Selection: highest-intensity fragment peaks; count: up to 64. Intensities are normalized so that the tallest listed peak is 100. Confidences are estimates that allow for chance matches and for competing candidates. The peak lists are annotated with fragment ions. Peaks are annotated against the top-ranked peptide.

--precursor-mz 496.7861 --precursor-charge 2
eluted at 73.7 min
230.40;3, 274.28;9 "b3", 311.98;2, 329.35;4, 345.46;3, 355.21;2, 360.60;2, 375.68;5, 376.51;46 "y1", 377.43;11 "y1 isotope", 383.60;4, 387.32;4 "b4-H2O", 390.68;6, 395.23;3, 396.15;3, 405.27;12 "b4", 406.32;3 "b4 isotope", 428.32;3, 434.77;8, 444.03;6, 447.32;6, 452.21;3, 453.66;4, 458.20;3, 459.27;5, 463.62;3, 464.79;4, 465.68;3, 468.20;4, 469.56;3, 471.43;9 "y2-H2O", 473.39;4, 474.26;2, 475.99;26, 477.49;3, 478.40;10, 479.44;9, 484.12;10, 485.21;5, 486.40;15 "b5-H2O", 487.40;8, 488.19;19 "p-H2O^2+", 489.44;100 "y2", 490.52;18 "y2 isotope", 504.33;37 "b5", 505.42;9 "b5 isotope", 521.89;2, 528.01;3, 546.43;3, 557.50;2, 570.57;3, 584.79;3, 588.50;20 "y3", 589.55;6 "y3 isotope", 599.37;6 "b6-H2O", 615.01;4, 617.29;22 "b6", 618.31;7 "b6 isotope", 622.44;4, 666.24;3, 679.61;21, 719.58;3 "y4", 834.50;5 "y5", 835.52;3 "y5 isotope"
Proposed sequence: TGDMVLK(tmt)
Conf.: 95%
Mods: a TMT 6/10/11-plex tag on K7
Backbone bonds with an ion: 5 of 6
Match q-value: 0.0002
Measured neutral mass: 991.558 Da

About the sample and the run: Derived from Mus musculus. Recorded for this sample: strain: C2C12; material: myoblast cells; treatment: APEX-galectin-1 proximity labeling; extract: streptavidin enrichment of biotinylated proteins. Proteins were digested with trypsin. Instrument: Orbitrap Fusion; fragmentation: CID. The fragment scans are low resolution (about ±0.5 m/z).